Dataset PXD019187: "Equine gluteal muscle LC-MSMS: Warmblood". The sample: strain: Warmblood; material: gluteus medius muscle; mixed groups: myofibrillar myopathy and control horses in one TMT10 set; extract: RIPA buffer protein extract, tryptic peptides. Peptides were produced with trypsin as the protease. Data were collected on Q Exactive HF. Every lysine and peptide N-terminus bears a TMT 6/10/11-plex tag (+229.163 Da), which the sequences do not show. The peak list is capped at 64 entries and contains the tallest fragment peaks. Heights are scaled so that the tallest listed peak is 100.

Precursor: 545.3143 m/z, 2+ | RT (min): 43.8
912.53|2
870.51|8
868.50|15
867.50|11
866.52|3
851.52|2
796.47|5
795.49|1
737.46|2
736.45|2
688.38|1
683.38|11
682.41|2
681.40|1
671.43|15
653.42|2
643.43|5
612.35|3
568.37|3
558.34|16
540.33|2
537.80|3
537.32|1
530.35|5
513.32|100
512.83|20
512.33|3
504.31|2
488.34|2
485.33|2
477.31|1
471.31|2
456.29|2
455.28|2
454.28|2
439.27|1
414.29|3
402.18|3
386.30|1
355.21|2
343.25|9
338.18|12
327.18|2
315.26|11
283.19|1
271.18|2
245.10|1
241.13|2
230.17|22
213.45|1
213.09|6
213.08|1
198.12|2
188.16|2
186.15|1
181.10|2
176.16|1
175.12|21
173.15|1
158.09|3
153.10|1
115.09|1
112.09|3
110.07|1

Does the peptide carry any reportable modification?
Yep: oxidation on M7.

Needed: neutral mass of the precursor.
From (m/z − 1.00728) × 2 we get 1088.614 Da.

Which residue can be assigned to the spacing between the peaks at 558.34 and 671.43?
Between the peaks lies a gap of 113.09, matching leucine or isoleucine (L/I), for which the residue mass is 113.08.

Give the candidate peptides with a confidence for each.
{"IAGSLPM(ox)R": 0.99}

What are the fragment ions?
y1 = 175.12, b1 = 343.25, b2 = 414.29, b3 = 471.31, b4 = 558.34, b5 = 671.43, y1-NH3 = 158.09, y3-CH4SO = 355.21, y3-NH3 = 402.18, y6-CH4SO = 612.35, y7-CH4SO = 683.38, b4-H2O = 540.33, b5-H2O = 653.42, b7-CH4SO = 851.52, a1 = 315.26, a2 = 386.30, a4 = 530.35, a5 = 643.43, p-CH4SO++ = 513.32, imm(R-NH3) = 112.09, tag ion = 230.17

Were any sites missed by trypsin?
No missed sites.